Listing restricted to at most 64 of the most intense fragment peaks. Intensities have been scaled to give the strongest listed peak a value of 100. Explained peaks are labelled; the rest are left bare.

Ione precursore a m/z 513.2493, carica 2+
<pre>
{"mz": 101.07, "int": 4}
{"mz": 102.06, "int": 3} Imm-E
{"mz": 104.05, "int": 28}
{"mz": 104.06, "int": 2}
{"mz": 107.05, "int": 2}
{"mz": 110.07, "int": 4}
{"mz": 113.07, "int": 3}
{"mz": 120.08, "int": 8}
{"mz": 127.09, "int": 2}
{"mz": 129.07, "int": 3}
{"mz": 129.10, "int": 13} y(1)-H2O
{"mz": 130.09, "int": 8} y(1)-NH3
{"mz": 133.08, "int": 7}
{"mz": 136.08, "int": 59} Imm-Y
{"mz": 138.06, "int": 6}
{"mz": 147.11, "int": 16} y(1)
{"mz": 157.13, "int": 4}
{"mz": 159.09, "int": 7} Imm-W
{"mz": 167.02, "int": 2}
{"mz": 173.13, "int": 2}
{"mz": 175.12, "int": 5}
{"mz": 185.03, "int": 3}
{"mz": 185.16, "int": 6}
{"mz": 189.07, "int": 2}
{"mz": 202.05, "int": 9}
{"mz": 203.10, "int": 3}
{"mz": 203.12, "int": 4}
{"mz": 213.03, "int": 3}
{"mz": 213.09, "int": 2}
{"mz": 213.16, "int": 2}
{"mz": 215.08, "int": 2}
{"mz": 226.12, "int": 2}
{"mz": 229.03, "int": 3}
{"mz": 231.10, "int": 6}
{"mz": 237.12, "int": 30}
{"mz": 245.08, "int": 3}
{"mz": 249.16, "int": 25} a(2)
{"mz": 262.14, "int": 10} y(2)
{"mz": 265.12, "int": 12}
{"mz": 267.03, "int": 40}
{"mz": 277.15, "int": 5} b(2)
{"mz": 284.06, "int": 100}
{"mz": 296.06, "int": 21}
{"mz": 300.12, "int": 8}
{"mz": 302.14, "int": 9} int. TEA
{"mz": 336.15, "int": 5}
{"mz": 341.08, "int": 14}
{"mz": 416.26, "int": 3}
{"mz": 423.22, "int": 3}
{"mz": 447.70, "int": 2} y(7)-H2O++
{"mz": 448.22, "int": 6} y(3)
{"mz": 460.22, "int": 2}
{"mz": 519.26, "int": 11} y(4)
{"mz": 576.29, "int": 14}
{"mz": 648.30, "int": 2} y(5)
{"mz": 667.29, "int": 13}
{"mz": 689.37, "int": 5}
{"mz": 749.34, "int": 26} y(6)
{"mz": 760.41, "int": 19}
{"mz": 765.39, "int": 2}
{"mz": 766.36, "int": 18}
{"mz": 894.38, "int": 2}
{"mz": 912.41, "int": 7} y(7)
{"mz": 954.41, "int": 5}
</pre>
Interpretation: LYTEAWDK (very high, 99%)
Modifications: none; Chemical formula: C48H68N10O15; Mass error: -2.4 ppm; Explained intensity: 32%; From protein: Nebulin isoform X1 (neb, A0AC58GGB3); Location: 2936-2943

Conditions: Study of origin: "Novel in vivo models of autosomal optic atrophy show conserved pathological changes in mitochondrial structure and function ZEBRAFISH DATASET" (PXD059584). The specimen is from Danio rerio. Recorded for this sample: material: larval heads. Protease: trypsin. Acquisition was done on Q Exactive. Where isotope peaks gave a fragment's charge, it was converted to its singly charged m/z.